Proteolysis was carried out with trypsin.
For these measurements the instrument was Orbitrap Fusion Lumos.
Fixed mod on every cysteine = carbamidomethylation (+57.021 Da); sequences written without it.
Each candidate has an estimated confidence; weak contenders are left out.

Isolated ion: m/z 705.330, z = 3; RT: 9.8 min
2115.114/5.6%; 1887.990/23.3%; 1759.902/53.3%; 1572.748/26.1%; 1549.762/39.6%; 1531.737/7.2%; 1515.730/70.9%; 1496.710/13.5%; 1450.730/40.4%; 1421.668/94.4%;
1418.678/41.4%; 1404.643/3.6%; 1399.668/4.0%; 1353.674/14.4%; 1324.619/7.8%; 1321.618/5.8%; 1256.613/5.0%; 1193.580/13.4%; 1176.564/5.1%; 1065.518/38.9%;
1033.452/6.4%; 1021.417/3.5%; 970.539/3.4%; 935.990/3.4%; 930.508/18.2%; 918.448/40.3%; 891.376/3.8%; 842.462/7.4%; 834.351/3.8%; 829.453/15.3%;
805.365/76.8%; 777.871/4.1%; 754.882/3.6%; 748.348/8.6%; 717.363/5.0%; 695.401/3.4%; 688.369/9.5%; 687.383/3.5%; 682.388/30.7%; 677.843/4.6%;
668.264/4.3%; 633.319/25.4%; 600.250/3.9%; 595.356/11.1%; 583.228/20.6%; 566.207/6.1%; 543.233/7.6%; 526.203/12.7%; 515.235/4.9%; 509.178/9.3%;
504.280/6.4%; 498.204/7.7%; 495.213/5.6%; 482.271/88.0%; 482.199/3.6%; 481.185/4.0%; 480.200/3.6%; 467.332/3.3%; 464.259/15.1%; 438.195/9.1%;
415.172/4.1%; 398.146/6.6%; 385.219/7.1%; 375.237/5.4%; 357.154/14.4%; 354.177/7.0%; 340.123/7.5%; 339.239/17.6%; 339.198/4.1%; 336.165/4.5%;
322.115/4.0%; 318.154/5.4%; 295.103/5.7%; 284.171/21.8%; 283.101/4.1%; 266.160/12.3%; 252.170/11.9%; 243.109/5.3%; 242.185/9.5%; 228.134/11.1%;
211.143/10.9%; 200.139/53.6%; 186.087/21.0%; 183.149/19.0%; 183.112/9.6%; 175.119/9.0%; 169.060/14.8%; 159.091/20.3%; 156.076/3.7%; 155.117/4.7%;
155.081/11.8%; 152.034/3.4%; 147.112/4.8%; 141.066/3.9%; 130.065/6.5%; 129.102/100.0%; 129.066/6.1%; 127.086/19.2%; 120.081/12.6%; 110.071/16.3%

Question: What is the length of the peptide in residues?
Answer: 20 residues long.

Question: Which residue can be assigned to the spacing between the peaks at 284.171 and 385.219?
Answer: The match is threonine (T): gap 101.048, residue mass 101.048.

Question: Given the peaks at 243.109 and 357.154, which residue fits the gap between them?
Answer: gap=114.045; residue=asparagine (N); residue mass=114.043

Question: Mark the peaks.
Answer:
mz,ion
129.102,y1-H2O+
482.271,y4+
1450.730,y14-CH4SO+
682.388,y6+
284.171,y2+
186.087,b2+
583.228,b6-NH3+
159.091,Imm-W
930.508,y8+
110.071,Imm-H
829.453,y7+
464.259,y4-H2O+
169.060,b2-NH3+
1353.674,y13-CH4SO+
357.154,b4+
1496.710,y14-H2O+
526.203,b5-NH3+
120.081,Imm-F
266.160,y2-H2O+
595.356,y5+
438.195,int(PPGGE)
543.233,b5+
340.123,b4-NH3+
385.219,y3+
318.154,int(PTH-H2O)
243.109,b3+
515.235,a5+
147.112,y1+
336.165,int(PTH)
415.172,int(GNWG)
777.871,y15-NH3++
1399.668,y13-H2O+
600.250,b6+
834.351,b9-NH3+
891.376,b10-NH3+

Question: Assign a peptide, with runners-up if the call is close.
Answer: {"GQGNWGPPGGEM[Oxidation]TFSIPTHK": "near certain"}

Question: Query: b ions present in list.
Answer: b2, b3, b4, b5 and b6.

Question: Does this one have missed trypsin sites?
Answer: Missed cleavages: none.

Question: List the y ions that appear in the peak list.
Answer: y1, y2, y3, y4, y5, y6, y7 and y8.